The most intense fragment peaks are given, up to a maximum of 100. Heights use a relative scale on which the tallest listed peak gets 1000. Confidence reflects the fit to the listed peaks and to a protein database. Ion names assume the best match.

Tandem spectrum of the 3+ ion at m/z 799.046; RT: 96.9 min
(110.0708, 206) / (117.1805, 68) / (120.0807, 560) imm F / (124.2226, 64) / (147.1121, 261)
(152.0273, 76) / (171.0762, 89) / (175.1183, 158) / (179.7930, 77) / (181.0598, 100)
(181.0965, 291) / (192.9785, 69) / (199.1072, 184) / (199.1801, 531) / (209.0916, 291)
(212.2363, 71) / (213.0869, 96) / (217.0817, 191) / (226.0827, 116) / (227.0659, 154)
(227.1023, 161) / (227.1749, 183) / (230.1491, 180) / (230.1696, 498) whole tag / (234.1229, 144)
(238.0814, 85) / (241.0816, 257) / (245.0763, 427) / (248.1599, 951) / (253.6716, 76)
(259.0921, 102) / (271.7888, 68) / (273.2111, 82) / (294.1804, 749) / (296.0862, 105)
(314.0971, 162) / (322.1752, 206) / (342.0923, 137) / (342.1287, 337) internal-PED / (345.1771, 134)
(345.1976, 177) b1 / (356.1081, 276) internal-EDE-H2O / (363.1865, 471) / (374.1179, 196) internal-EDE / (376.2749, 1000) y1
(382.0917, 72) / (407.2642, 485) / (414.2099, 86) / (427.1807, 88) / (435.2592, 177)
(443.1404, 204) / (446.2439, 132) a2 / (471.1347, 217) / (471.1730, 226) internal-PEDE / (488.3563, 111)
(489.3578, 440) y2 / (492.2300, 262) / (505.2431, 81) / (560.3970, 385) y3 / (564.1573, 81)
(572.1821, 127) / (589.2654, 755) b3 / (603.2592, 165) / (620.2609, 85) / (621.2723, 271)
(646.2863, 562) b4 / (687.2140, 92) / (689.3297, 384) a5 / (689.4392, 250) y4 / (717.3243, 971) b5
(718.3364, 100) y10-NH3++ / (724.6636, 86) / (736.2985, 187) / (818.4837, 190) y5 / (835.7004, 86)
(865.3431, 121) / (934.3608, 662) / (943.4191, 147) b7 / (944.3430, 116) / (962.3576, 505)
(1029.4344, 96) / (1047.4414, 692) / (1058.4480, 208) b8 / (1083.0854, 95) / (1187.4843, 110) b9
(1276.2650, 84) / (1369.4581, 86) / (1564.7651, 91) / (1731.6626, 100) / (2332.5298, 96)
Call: (+229.16)-N(+0.98)EN(+0.98)GAPEDEENFEEAIK(+229.16)
Confidence in the match: 99%
Modifications: a TMT 6/10/11-plex tag on the N-terminus, deamidation on N1, deamidation on N3 and a TMT 6/10/11-plex tag on K17
Chemical formula: C96[13C]8H157N21[15N]2O41
Explained intensity: 37%
Bond coverage: 12 of 16
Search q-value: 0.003
Source protein: NEDD8-activating enzyme E1 regulatory subunit (NAE1, Q13564)
Residues: 254-270
Stretches of unproven order: E2-N3, P6-E7, E10-F12

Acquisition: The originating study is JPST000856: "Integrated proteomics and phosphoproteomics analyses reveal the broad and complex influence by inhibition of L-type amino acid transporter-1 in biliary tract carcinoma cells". Sample organism: Homo sapiens. Experimental condition: strain: KKU-100; material: biliary tract cancer cells; extract: whole proteome. For digestion, trypsin was used. Recorded on Q Exactive.